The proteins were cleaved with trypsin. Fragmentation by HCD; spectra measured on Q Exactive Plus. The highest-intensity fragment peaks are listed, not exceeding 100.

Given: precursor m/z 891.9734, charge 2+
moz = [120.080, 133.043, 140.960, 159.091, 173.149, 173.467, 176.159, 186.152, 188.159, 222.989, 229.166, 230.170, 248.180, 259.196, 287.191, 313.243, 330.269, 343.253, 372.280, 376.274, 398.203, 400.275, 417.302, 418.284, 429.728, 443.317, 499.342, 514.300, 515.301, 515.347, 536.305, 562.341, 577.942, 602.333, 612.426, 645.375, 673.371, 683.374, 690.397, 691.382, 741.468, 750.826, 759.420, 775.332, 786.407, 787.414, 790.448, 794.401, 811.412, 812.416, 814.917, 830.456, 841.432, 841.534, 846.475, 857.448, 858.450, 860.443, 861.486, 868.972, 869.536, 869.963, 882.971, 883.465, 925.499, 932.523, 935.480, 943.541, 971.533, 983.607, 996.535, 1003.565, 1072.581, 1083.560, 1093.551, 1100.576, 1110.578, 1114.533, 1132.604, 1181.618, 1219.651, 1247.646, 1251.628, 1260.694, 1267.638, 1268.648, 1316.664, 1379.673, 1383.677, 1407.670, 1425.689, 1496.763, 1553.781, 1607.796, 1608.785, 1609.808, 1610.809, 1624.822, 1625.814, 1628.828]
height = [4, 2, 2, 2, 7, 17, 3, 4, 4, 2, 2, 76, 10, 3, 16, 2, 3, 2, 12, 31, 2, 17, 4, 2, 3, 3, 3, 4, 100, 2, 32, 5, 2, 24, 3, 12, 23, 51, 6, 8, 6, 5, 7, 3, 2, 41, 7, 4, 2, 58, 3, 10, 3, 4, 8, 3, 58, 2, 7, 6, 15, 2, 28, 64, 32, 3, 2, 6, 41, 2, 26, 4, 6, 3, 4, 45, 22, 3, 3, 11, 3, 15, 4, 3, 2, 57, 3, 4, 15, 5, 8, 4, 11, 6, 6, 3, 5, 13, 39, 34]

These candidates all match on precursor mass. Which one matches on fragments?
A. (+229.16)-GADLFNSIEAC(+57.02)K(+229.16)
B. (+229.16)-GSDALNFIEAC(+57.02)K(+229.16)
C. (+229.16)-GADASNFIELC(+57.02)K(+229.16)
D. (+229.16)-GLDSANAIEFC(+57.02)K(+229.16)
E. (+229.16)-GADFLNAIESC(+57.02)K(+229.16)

D: (+229.16)-GLDSANAIEFC(+57.02)K(+229.16). b and y ions matched to peaks: 6 for A, 10 for B, 6 for C, 22 for D and 6 for E.

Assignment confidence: near certain, 99%
Assignments: 376.274 is y1, 536.305 is y2, 683.374 is y3, 812.416 is y4, 925.499 is y5, 996.535 is y6, 1110.578 is y7, 1181.618 is y8, 1268.648 is y9, 1383.677 is y10, 1496.763 is y11, 287.191 is b1, 400.275 is b2, 515.301 is b3, 602.333 is b4, 673.371 is b5, 787.414 is b6, 858.450 is b7, 971.533 is b8, 1100.576 is b9, 1247.646 is b10, 1407.670 is b11, 794.401 is y4-H2O, 1093.551 is y7-NH3, 1251.628 is y9-NH3, 259.196 is a1, 372.280 is a2, 645.375 is a5, 759.420 is a6, 830.456 is a7, 943.541 is a8, 1072.581 is a9, 1219.651 is a10, 1379.673 is a11, 882.971 is precursor-H2O^2+, 883.465 is precursor-NH3^2+, 120.080 is imm(F), 133.043 is imm(C(cam)), 230.170 is tag ion